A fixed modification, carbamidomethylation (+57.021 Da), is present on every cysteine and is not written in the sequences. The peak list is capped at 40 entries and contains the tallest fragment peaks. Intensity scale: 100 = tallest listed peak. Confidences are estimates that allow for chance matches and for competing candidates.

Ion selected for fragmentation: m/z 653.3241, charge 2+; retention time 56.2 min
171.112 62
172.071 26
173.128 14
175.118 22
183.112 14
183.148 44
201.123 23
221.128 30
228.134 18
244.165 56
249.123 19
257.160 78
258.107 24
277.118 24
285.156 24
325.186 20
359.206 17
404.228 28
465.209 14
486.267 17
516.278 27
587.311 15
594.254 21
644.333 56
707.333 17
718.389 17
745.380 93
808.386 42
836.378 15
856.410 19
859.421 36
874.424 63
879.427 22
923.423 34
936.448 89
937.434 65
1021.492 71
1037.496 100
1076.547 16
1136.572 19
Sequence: GGGLFETGAGGSAPK
Estimated confidence: 99%
Molecular formula: C56H88N16O20
Calculated monoisotopic mass: 1304.6361 Da
Precursor mass error: -1.9 ppm
Matched intensity: 39%
Backbone bonds with an ion: 8 of 14
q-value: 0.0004
Measured neutral mass: 1304.634 Da
Stretches of unproven order: G10-A13, P14-K15
Fragment annotation: y2 = 244.17; y6 = 516.28; y7 = 587.31; y8 = 644.33; y9 = 745.38; y10 = 874.42; y11 = 1021.49; b3 = 172.07; b4 = 285.16; y10-H2O = 856.41; a4 = 257.16; int GGL = 228.13

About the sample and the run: Digestion enzyme: trypsin. For these measurements the instrument was Q Exactive.